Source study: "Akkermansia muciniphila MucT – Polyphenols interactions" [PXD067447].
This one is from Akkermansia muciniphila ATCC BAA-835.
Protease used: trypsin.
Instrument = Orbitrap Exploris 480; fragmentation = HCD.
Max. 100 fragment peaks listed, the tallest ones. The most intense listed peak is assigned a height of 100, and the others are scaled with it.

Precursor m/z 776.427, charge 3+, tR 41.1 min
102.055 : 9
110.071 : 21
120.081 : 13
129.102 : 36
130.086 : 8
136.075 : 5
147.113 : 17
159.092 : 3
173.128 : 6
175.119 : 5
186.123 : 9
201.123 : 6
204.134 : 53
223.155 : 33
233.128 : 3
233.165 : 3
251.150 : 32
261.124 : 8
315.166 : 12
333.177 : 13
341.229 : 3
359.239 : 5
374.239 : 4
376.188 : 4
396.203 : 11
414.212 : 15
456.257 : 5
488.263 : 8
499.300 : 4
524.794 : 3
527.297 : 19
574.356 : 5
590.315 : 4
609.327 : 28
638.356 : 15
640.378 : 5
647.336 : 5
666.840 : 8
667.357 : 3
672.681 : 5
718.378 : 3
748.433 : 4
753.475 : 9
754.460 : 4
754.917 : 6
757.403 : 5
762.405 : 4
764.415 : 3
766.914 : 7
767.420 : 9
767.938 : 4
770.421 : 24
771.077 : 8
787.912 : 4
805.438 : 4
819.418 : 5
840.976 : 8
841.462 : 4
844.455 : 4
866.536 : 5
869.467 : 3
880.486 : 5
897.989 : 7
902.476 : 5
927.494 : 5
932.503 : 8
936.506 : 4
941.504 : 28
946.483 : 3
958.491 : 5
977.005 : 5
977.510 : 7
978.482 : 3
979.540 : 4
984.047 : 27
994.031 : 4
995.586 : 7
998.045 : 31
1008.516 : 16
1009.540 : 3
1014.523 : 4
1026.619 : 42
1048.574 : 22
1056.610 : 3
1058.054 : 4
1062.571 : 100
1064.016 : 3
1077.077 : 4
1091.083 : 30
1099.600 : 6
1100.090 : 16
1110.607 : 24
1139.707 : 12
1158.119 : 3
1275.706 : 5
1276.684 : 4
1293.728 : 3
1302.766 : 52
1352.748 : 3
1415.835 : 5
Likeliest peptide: IARDLALLEDLERTAGGSLEGK (firm, 99%)
Mods: none; Formula: C99H171N29O35; Monoisotopic mass: 2326.2492 Da; Bond coverage: 17 of 21; From protein: Multifunctional fusion protein (murB, B2UPW2); Protein's organism: Akkermansia muciniphila; Order taken from the database: I1-R3, L5-A6, L11-E12
Assignments:
* 102.06 = immonium E
* 129.10 = y1-H2O+
* 130.09 = y1-NH3+
* 147.11 = y1+
* 173.13 = int SL-CO
* 186.12 = y2-H2O+
* 201.12 = int SL
* 204.13 = y2+
* 315.17 = y3-H2O+
* 333.18 = y3+
* 341.23 = b3+
* 456.26 = b4+
* 488.26 = y10++
* 590.32 = y6+
* 609.33 = y12++
* 640.38 = b6+
* 647.34 = y7+
* 666.84 = y13++
* 718.38 = y8+
* 754.92 = b13++
* 770.42 = prec-H2O+++
* 787.91 = y15++
* 805.44 = b14++
* 819.42 = y9+
* 840.98 = b15++
* 844.46 = y16++
* 866.54 = b8+
* 869.47 = b16++
* 897.99 = b17++
* 927.49 = y18-H2O++
* 932.50 = b18-H2O++
* 936.51 = y18++
* 941.50 = b18++
* 958.49 = y10-NH3+
* 994.03 = y19++
* 995.59 = b9+
* 998.05 = b19++
* 1062.57 = b20++
* 1091.08 = b21++
* 1110.61 = b10+
* 1352.75 = b12+
Another precursor seems to contribute: HIYLPELLSINIK (2+, m/z 776.96): b2+ 251.15, y3+ 374.24, b3+ 414.21, b4+ 527.30, y5+ 574.36, y9+ 1026.62, y10+ 1139.71, b11+ 1293.73, y11+ 1302.77